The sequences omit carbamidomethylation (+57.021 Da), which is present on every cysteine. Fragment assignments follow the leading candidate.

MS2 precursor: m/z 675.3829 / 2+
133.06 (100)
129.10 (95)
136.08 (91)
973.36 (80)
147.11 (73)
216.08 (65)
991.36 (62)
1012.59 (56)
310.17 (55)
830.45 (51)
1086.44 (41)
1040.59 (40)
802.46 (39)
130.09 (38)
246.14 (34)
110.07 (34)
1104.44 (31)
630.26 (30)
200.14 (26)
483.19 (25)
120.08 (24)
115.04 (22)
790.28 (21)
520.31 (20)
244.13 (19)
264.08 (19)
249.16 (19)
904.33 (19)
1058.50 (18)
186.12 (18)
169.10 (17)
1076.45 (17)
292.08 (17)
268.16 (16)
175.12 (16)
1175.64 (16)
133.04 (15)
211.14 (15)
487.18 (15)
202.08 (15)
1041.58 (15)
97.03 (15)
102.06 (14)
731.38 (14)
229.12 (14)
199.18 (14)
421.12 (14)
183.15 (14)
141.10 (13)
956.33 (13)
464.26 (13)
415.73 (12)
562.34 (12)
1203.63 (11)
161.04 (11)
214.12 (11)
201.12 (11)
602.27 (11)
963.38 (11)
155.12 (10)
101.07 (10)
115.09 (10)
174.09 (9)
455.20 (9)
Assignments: 147.11 [y1], 310.17 [y2], 520.31 [y4], 731.38 [b6], 830.45 [b7], 415.73 [b7++], 464.26 [b8++], 1040.59 [b9], 1203.63 [b10], 129.10 [y1-H2O], 130.09 [y1-NH3], 249.16 [a2], 802.46 [a7], 1012.59 [a9], 136.08 [imm(Y)]
Putative IDs: {"YISRPNVPIYK": 0.95}
Molecular formula: C64H100N16O16
Monoisotopic mass: 1348.7503 Da
Share of listed intensity explained: 37%
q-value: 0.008
Taxon: Plasmodium falciparum
Residues the ladder does not order: Y1-N6

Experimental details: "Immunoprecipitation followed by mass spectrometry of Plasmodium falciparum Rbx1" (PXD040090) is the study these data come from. This one is from Plasmodium falciparum 3D7. Sample conditions: genotype: episomal PfRbx1-myc expression; treatment: Myc-Trap immunoprecipitation; extract: anti-Myc immunoprecipitate eluate. For digestion, trypsin was used. Acquisition: HCD on Q Exactive HF.